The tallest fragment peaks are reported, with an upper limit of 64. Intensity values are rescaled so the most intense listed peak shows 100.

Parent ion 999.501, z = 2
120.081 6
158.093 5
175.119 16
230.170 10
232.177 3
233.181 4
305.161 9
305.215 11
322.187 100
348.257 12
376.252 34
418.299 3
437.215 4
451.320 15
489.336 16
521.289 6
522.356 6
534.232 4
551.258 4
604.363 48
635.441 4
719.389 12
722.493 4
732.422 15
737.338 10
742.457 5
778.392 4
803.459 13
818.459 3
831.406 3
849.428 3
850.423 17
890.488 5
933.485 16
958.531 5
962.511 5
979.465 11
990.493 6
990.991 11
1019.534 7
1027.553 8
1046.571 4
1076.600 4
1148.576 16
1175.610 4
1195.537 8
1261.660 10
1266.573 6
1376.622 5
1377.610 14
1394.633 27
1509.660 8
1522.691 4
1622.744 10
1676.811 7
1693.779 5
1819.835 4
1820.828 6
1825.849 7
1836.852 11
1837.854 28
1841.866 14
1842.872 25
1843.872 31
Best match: [TMTpro]-ALDQASEEIWNDFR
Confidence: 0.99
Formula: C82[13C]7H133N21[15N]2O29
Theoretical neutral mass: 1996.9815 Da
Intensity explained: 64%
Precursor neutral mass: 1996.987 Da
Residues the ladder does not order: none
Peak identities: imm. F at 120.081, y1-NH3 at 158.093, y1 at 175.119, y2-NH3 at 305.161, intact tag at 305.215, y2 at 322.187, a1 at 348.257, b1 at 376.252, y3 at 437.215, b2 at 489.336, y4-NH3 at 534.232, y4 at 551.258, b3 at 604.363, b4 at 732.422, y5 at 737.338, b5 at 803.459, y6 at 850.423, b6 at 890.488, y7 at 979.465, p-H2O²⁺ at 990.493, p-NH3²⁺ at 990.991, b7 at 1019.534, b8 at 1148.576, y9 at 1195.537, b9 at 1261.660, y10 at 1266.573, y11-H2O at 1376.622, y11-NH3 at 1377.610, y11 at 1394.633, y12 at 1509.660, y13 at 1622.744, b12 at 1676.811

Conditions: The origin of the sample is Rattus norvegicus. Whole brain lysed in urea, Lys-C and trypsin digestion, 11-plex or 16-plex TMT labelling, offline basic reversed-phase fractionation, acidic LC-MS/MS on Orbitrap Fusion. The sample: material: whole brain. The peptides result from digestion with trypsin. Acquired on Orbitrap Fusion with HCD.